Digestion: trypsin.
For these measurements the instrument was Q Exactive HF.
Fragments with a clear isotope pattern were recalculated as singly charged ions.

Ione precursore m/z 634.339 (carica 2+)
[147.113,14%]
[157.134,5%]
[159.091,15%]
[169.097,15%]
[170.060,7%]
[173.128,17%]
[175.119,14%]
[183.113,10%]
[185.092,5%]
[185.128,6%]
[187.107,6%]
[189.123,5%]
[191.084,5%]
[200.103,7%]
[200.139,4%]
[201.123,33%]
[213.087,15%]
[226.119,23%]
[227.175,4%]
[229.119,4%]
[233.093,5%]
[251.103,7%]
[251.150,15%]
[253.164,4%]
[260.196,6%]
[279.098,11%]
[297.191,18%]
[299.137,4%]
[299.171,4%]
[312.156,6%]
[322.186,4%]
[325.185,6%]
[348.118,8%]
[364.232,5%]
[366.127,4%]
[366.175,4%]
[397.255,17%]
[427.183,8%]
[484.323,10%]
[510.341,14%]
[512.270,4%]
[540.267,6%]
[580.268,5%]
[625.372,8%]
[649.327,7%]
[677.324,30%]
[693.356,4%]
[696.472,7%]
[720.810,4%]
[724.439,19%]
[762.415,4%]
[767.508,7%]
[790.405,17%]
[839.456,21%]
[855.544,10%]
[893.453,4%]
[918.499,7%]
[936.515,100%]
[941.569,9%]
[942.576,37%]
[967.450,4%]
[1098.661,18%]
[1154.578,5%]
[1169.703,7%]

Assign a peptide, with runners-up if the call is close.
ISMPDVDLHLK, confident, 99%

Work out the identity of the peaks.
147.113: y1, 260.196: y2, 397.255: y3, 510.341: y4, 625.372: y5, 724.439: y6, 839.456: y7, 936.515: y8, 1154.578: y10, 201.123: b2, 918.499: y8-18, 183.113: b2-18, 173.128: a2, 312.156: internal PDV, 364.232: internal LHL, 366.175: internal DLH, 427.183: internal PDVD, 540.267: internal PDVDL, 677.324: internal PDVDLH

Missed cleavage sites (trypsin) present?
Zero missed sites.

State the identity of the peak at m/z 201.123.
Peak at m/z 201.123, assigned b2: the first 2 residues (IS), charge 1+.

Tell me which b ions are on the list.
b2.

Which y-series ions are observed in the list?
y1, y2, y3, y4, y5, y6, y7, y8 and y10.